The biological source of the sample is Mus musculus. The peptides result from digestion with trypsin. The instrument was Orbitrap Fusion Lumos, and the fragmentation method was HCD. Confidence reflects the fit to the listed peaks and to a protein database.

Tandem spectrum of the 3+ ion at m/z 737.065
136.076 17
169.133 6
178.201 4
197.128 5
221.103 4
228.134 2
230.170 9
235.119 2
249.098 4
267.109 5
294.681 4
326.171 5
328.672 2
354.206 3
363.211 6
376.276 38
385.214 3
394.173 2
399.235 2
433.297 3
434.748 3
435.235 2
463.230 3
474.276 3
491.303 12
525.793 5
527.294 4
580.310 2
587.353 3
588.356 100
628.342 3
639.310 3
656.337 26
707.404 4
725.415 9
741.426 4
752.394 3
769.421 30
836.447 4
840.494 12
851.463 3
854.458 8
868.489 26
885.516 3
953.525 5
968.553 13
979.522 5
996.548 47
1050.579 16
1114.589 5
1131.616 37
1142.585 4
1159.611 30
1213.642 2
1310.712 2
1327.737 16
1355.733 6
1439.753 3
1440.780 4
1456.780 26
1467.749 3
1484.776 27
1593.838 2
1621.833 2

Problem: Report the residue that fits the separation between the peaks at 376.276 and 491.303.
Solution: The spacing comes out at 115.027. That corresponds to aspartate (D), residue mass 115.027.

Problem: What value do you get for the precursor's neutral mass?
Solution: Take the m/z, subtract 1.00728, multiply what remains by 3, and you get 2208.173 Da.

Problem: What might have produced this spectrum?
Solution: RELQELVQYPVEHPDK[+229.1629]
Conf.: firm
Not ruled out: none found

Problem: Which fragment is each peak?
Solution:
136.076: Imm-Y
169.133: internal-PV-CO
197.128: internal-PV
228.134: internal-VQ
230.170: whole tag
235.119: internal-HP
249.098: internal-EH-H2O
267.109: internal-EH
294.681: y3++
326.171: internal-PVE
328.672: b5++
354.206: y4-H2O++
363.211: y4++
376.276: y1
385.214: b6++
399.235: b3
434.748: b7++
463.230: internal-PVEH
474.276: y2-NH3
491.303: y2
525.793: y7++
527.294: b4
580.310: b9++
588.356: y3
628.342: a5
639.310: b5-NH3
656.337: b5
707.404: y4-H2O
725.415: y4
741.426: a6
752.394: b6-NH3
769.421: b6
836.447: y5-H2O
840.494: a7
851.463: b7-NH3
854.458: y5
868.489: b7
953.525: y6
968.553: a8
979.522: b8-NH3
996.548: b8
1050.579: y7
1131.616: a9
1142.585: b9-NH3
1159.611: b9
1213.642: y8
1327.737: a11
1355.733: b11
1440.780: y10
1456.780: a12
1467.749: b12-NH3
1484.776: b12
1593.838: a13
1621.833: b13

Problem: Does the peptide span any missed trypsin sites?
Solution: It contains 1, located after R1.

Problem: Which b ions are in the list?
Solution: b3, b4, b5, b6, b7, b8, b9, b11, b12 and b13.

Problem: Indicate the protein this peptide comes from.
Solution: Transitional endoplasmic reticulum ATPase (Vcp, Q01853), residues 487 to 502.

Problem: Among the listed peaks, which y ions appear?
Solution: y1, y2, y3, y4, y5, y6, y7, y8 and y10.